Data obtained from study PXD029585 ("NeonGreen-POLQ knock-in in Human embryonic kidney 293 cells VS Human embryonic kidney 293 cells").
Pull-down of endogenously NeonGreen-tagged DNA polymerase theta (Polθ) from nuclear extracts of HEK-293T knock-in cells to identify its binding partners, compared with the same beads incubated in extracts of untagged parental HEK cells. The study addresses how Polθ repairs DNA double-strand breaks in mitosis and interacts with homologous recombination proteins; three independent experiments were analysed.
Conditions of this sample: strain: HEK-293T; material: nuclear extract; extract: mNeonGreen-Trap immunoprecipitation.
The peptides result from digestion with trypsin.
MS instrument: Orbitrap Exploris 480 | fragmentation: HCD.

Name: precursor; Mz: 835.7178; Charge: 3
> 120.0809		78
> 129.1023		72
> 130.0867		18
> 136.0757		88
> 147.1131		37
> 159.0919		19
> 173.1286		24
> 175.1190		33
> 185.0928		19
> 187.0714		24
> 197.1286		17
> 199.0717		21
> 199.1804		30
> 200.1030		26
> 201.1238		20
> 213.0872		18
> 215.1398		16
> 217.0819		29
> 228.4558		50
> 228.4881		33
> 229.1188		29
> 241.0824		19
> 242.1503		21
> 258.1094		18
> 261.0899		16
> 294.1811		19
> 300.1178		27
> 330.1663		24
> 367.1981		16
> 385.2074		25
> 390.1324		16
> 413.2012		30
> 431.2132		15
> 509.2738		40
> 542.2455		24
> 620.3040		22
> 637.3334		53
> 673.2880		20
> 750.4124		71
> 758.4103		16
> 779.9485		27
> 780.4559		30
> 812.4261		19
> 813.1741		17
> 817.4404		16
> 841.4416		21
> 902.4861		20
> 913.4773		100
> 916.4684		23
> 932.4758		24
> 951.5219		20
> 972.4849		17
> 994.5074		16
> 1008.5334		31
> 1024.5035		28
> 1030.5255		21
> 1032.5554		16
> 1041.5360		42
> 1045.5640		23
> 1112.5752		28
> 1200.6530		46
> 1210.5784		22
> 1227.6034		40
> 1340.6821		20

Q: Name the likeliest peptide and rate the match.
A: ETSIEMEESELDAQYLQNTFK
Reliability: 99%
Other candidates: none found

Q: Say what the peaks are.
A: {"120.0809": "imm(F)", "129.1023": "y1-18", "130.0867": "y1-17", "136.0757": "imm(Y)", "147.1131": "y1", "173.1286": "internal-SI-28", "187.0714": "internal-DA", "199.0717": "internal-ES-18", "200.1030": "internal-AQ", "201.1238": "internal-SI", "213.0872": "b2-18", "217.0819": "internal-ES", "229.1188": "internal-LD", "242.1503": "internal-LQ", "261.0899": "internal-EM", "294.1811": "y2", "300.1178": "b3-18", "330.1663": "internal-SIE", "367.1981": "y6-17^2+", "390.1324": "internal-EME", "413.2012": "b4-18", "431.2132": "b4", "509.2738": "y4", "542.2455": "b5-18", "620.3040": "y5-17", "637.3334": "y5", "673.2880": "b6-18", "750.4124": "y6", "913.4773": "y7", "1024.5035": "y8-17", "1041.5360": "y8", "1112.5752": "y9", "1210.5784": "y10-17", "1227.6034": "y10", "1340.6821": "y11"}

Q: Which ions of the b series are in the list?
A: b4.

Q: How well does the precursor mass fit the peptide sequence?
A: The mass error is +2.0 ppm, as the calculated m/z is 835.7161.